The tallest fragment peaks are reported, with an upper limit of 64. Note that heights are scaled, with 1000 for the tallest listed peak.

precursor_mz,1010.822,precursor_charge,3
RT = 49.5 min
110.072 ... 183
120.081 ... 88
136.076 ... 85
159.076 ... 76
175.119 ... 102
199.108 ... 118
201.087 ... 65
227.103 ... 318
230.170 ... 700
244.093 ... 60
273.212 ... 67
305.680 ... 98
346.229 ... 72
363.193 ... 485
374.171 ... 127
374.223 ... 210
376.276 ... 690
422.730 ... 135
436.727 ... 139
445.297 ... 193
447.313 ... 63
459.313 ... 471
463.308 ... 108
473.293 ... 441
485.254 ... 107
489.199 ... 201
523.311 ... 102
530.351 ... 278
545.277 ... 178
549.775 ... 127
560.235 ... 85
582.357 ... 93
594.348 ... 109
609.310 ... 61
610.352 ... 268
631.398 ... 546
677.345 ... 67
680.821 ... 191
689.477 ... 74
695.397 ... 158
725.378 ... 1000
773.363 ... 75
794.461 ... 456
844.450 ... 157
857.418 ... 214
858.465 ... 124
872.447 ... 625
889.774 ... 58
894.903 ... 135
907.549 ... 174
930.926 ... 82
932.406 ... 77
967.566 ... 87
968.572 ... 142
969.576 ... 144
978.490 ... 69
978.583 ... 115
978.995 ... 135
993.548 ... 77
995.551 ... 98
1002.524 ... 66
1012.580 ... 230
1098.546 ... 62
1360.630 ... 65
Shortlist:
#1 [+229.1629]-GSVHDFPEFDANQDAEALYTAM[+15.9949]K[+229.1629] - confident, 99%
Explained intensity: 80% | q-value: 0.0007 | Precursor neutral mass: 3029.444 Da | Order taken from the database: G1-S2, F9-D10, A11-N12, Q13-D14, A15-L18
Ion assignments: 110.072 [immonium H] | 120.081 [immonium F] | 136.076 [immonium Y] | 199.108 [int PE-CO] | 201.087 [int AE] | 227.103 [int PE] | 230.170 [intact tag] | 244.093 [int QD] | 305.680 [b(4)++] | 346.229 [a(2)] | 363.193 [b(5)++] | 374.171 [int FPE] | 374.223 [b(2)] | 376.276 [y(1)] | 436.727 [b(6)++] | 445.297 [a(3)] | 459.313 [y(2)-CH4SO] | 473.293 [b(3)] | 485.254 [b(7)++] | 489.199 [int DFPE] | 523.311 [y(2)] | 530.351 [y(3)-CH4SO] | 549.775 [b(8)++] | 560.235 [int PEFDA] | 582.357 [a(4)] | 594.348 [y(3)] | 610.352 [b(4)] | 631.398 [y(4)-CH4SO] | 680.821 [b(10)++] | 695.397 [y(4)] | 725.378 [b(5)] | 773.363 [b(12)++] | 794.461 [y(5)-CH4SO] | 844.450 [a(6)] | 858.465 [y(5)] | 872.447 [b(6)] | 894.903 [b(14)++] | 907.549 [y(6)-CH4SO] | 978.583 [y(7)-CH4SO] | 1098.546 [b(8)] | 1360.630 [b(10)]

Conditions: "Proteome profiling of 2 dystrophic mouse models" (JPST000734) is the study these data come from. Sampled organism(s): Mus musculus. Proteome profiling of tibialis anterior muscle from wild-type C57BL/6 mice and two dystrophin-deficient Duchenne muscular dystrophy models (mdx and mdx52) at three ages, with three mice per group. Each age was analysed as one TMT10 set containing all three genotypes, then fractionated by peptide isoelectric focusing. Experimental condition: strain: C57BL/6 background; material: tibialis anterior muscle; health: mixed: healthy and Duchenne muscular dystrophy models; time: 80 weeks of age; multiplexed genotypes: wild type, mdx, mdx52 (3 mice each); fraction: IEF fraction 08. For digestion, trypsin was used. The mass spectrometer used was Q Exactive, with HCD as the fragmentation method.